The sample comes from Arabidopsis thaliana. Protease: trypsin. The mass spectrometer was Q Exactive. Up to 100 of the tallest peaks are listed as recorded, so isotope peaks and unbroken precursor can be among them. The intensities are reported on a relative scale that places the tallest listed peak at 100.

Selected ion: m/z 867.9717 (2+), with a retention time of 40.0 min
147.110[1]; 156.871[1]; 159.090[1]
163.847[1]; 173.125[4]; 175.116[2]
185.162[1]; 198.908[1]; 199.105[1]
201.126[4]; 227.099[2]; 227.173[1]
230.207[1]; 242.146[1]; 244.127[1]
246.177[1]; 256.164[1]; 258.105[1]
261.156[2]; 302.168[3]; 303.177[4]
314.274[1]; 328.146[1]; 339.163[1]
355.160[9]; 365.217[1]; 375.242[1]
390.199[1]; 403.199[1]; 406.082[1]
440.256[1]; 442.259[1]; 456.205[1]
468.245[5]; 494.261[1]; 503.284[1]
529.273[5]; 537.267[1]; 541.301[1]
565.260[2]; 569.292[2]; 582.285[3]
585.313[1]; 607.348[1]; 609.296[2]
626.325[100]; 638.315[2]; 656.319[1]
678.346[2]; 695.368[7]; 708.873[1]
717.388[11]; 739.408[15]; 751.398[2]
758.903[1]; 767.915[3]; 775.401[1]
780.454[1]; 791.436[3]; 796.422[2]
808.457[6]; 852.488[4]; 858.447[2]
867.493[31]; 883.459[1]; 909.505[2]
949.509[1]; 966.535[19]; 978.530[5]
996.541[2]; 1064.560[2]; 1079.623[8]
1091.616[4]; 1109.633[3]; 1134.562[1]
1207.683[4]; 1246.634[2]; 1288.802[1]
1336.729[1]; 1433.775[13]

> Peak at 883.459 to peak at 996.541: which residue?
For a gap of 113.082, the match is leucine or isoleucine (L/I), with residue mass 113.084.

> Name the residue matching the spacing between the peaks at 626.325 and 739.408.
Taking the difference yields 113.083, in agreement with leucine or isoleucine (L/I), residue mass 113.084.

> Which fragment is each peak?
- 175.12: y(1)+ +R
- 303.18: y(2)+ +Q
- 529.27: y(4)+ +PE
- 626.33: y(5)+ +P
- 739.41: y(6)+ +L
- 852.49: y(7)+ +L
- 966.54: y(8)+ +N
- 1079.62: y(9)+ +I
- 1207.68: y(10)+ +Q
- 1336.73: y(11)+ +E
- 1433.78: y(12)+ +P
- 717.39: y(12)++
- 767.92: y(13)++ +T
- 201.13: b(2)+ +SL
- 302.17: b(3)+ +T
- 656.32: b(6)+ +PEQ
- 883.46: b(8)+ +IN
- 996.54: b(9)+ +L
- 1109.63: b(10)+ +L
- 609.30: y(5)-NH3+
- 949.51: y(8)-NH3+
- 708.87: y(12)-NH3++
- 758.90: y(13)-H2O++
- 638.32: b(6)-H2O+
- 751.40: b(7)-H2O+
- 978.53: b(9)-H2O+
- 1091.62: b(10)-H2O+
- 173.13: a(2)+
- 355.16: internal-PEQ
- 468.25: internal-PEQI
- 582.29: internal-PEQIN
- 695.37: internal-PEQINL

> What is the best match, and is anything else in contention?
SLTPEQINLLPPEQR
Probability: 0.99

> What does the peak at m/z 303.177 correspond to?
m/z 303.177 represents y(2)+, namely the last 2 residues (QR), charge 1+.

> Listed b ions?
b2, b3, b6, b8, b9 and b10.

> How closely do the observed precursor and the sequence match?
The mass error is -1.4 ppm, as the calculated m/z is 867.9729.

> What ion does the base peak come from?
Peak m/z 626.325 -> y(5)+: the last 5 residues (PPEQR), charge 1+.